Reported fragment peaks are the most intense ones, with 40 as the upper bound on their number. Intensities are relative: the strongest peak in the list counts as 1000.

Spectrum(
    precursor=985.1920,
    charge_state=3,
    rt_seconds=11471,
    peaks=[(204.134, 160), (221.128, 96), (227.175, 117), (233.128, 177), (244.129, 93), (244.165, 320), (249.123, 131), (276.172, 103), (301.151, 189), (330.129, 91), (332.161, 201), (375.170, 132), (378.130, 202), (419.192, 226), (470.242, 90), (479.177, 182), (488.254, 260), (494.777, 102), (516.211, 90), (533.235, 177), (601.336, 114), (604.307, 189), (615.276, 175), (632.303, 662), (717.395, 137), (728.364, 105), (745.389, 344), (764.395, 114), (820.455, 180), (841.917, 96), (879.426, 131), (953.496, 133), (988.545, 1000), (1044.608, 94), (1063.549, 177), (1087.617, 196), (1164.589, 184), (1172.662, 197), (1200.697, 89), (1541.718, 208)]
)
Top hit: MDKILYDALTFDDVLLVPAYSNVLPK
Conf.: 0.99
Modified residues: none
Formula: C138H217N29O40S
Monoisotopic mass: 2952.5558 Da
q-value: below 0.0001
Precursor neutral mass: 2952.554 Da
Order taken from the database: M1-K3, A8-L9, F11-D13, V14-L15, P18-A19, Y20-L24, P25-K26
Matched peaks: internal TF-CO 221.128, internal IL 227.175, internal DK 244.129, y2 244.165, internal TF 249.123, internal SNV 301.151, internal DDV 330.129, internal PAY 332.161, b3 375.170, internal FDD 378.130, internal PAYS 419.192, b4-H2O 470.242, internal TFDD 479.177, b4 488.254, y9^2 494.777, internal PAYSN 533.235, b5 601.336, internal PAYSNV 632.303, b6 764.395, y7 820.455, b7 879.426, y9 988.545, b9 1063.549, y10 1087.617, b10 1164.589, y11 1200.697, b13 1541.718

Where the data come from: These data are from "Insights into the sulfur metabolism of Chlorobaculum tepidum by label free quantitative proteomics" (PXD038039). The analysed material came from Chlorobaculum tepidum TLS. Sample conditions: material: whole cell lysate; time: 20 hours post incubation. Proteins were cut into peptides with trypsin. The fragmentation method was HCD.